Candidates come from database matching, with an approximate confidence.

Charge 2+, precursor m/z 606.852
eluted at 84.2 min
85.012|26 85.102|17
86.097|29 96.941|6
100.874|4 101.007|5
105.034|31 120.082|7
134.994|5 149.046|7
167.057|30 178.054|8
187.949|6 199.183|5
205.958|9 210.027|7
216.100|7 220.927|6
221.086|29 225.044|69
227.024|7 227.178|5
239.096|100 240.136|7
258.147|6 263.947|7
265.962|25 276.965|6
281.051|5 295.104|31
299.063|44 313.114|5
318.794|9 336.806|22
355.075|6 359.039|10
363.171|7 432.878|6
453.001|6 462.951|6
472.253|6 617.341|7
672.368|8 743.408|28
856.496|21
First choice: GSIVLATVPAER
Chance of being right: 0.90
Elemental formula: C53H93N15O17
Intensity explained: 15%
Observed mass: 1211.689 Da
Ions assigned:
- 86.097: imm(L/I)
- 743.408: y7
- 856.496: y8
- 672.368: y6
- 240.136: b3-H2O
- 472.253: y4
- 258.147: b3

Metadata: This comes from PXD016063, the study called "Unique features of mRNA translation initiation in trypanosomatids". Species listed for the study: Leishmania tarentolae and Trypanosoma cruzi strain CL Brener. The study determines the cryo-EM structure of the 43S pre-initiation complex from Trypanosoma cruzi and compares features with mammals. Mass spectrometry identified the protein composition of purified initiation complexes, including a kinetoplastid-specific DDX60-like helicase. Proteins were subjected to digestion with trypsin. The spectra were recorded on Q Exactive.